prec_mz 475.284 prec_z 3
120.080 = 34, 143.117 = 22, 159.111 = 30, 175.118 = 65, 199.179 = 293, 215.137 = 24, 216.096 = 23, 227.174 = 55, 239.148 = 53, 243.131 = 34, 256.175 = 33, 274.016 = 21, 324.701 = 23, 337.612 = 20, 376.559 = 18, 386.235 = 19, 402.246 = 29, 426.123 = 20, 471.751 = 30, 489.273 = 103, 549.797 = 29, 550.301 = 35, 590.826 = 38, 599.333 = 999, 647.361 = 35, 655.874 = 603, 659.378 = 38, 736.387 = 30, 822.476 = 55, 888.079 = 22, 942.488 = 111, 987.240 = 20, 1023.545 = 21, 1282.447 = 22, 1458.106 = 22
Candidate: IIVRPGEGLSVQR (confidence 99%)
Modifications: none
Elemental formula: C62H110N20O18
Explained intensity: 84%
Bonds covered: 9 of 12
Neutral mass: 1422.830 Da
Stretches of unproven order: P5-E7, V11-Q12
Interpreted peaks:
mz,ion
175.118,y1
402.246,y3
489.273,y4
659.378,y6
942.488,y9
471.751,y9++
549.797,y10++
599.333,y11++
655.874,y12++
227.174,b2
822.476,b8
590.826,y11-NH3++
647.361,y12-NH3++
199.179,a2
256.175,int. VR
550.301,y10++ 13C

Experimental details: The protease used was trypsin. Spectra were recorded on Orbitrap Exploris 480 using HCD fragmentation.